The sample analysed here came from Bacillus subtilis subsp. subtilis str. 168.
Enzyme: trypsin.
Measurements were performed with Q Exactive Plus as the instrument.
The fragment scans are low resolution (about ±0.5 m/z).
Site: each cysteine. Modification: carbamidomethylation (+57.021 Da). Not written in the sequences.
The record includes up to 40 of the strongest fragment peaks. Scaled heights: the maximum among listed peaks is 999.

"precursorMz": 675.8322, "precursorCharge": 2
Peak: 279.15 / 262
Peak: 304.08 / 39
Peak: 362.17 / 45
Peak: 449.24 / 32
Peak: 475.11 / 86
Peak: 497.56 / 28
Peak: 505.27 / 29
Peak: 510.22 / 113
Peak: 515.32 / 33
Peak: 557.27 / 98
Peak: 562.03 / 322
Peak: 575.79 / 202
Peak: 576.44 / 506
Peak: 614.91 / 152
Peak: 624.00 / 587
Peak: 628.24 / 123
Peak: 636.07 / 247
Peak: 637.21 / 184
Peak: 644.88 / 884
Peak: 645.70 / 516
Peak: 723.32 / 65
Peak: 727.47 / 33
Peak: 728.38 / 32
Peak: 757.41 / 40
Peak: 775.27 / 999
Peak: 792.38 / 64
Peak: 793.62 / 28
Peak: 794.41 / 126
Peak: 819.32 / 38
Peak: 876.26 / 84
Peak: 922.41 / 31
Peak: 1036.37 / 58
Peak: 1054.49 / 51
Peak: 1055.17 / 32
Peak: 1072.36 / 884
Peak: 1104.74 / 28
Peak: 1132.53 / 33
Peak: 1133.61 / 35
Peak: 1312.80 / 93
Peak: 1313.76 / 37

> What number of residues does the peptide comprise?
Its length is 12 residues.

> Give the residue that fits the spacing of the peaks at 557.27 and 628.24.
Here the gap is 70.97, a match for alanine (A) with its residue mass of 71.04.

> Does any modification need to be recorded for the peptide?
Negative.

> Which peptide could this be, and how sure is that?
EADIQAFTPVPY, high, 99%

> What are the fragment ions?
279.15	y2
475.11	y4
576.44	y5
723.32	y6
794.41	y7
922.41	y8
557.27	b5
628.24	b6
775.27	b7
876.26	b8
1072.36	b10
1132.53	y10-H2O
1133.61	y10-NH3
757.41	b7-H2O
1054.49	b10-H2O

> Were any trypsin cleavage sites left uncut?
None were missed.